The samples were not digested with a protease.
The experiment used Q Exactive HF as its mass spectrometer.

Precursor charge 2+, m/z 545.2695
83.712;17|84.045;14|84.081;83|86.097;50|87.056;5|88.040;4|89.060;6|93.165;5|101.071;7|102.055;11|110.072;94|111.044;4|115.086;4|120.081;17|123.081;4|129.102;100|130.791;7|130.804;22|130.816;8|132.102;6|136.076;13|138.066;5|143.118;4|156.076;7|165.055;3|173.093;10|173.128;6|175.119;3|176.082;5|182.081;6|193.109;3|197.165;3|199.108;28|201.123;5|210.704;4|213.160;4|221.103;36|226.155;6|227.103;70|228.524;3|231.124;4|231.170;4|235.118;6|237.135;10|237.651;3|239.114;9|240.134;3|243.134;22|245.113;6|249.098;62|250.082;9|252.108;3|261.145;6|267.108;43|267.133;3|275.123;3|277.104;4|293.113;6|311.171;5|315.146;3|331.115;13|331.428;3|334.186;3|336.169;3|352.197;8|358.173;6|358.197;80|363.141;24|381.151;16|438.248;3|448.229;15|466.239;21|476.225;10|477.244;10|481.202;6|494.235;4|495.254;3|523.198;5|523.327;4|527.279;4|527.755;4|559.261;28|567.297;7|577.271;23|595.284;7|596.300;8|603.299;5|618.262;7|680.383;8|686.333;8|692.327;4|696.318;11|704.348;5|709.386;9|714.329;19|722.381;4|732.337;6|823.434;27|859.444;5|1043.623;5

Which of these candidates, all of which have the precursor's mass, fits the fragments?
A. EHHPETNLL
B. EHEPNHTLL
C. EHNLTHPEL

Candidate C, EHNLTHPEL.

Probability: 99%
Fragment assignments: 84.045 imm E-H2O | 86.097 imm L/I | 87.056 imm N | 102.055 a1 | 110.072 imm H | 132.102 y1 | 199.108 int(PE-CO) | 227.103 int(PE) | 235.118 int(HP) | 239.114 a2 | 243.134 y2-H2O | 249.098 b2-H2O | 252.108 int(HN) | 261.145 y2 | 267.108 b2 | 334.186 int(LTH-H2O) | 336.169 int(THP) | 352.197 int(LTH) | 358.197 y3 | 363.141 b3-H2O | 381.151 b3 | 466.239 a4 | 476.225 b4-H2O | 477.244 y4-H2O | 494.235 b4 | 495.254 y4 | 577.271 b5-H2O | 595.284 b5 | 596.300 y5 | 704.348 a6 | 709.386 y6 | 714.329 b6-H2O | 732.337 b6 | 823.434 y7